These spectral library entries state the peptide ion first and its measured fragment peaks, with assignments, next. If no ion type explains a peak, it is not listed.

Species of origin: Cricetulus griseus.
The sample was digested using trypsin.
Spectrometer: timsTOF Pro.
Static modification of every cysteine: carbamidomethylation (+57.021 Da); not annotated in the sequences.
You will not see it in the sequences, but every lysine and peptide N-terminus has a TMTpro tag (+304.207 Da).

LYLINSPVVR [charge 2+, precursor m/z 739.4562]
136.077 = 9 imm. Y
175.119 = 10 y1
257.158 = 27 y2-NH3
390.303 = 2 a1
418.299 = 3 b1
540.314 = 1 y5-NH3
581.362 = 2 b2
671.379 = 2 y6
694.445 = 5 b3
784.461 = 2 y7
807.528 = 4 b4
897.552 = 3 y8
921.564 = 2 b5
1008.603 = 2 b6
1060.609 = 3 y9
1477.900 = 100 parent
Probability: 0.99